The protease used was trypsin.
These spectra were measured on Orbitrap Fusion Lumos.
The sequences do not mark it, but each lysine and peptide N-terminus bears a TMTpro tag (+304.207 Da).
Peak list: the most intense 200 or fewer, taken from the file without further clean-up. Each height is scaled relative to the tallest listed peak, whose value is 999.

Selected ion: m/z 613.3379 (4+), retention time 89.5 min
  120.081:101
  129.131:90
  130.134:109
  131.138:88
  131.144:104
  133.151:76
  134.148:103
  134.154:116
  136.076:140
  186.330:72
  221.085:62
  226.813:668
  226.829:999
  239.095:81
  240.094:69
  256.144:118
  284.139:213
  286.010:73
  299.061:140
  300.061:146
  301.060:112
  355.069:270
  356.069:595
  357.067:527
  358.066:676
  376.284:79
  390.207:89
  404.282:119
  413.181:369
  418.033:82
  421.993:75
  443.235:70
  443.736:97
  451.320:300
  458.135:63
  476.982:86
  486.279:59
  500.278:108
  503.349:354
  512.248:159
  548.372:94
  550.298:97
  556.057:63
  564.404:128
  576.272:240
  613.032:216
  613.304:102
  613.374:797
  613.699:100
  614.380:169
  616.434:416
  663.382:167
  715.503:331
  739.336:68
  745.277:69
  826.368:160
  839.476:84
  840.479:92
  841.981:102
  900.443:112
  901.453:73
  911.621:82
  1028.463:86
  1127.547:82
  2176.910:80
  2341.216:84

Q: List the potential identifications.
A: VVLVPVPWEVTTSYGEGASR
Reliability: almost certain

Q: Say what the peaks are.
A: 129.13 tag reporter, 130.13 tag reporter, 131.14 tag reporter, 131.14 tag reporter, 133.15 tag reporter, 134.15 tag reporter, 134.15 tag reporter, 136.08 imm. Y, 376.28 a(1), 390.21 y(4), 404.28 b(1), 413.18 internal PWE, 503.35 b(2), 512.25 internal VPWE, 576.27 y(6), 616.43 b(3), 715.50 b(4), 739.34 y(7), 826.37 y(8), 911.62 b(6), 1028.46 y(10)

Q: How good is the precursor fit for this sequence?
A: The calculated m/z comes out at 613.3367, for an error of +1.9 ppm.

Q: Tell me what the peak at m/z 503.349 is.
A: The signal at m/z 503.349 corresponds to b(2), namely the first 2 residues (VV), charge 1+.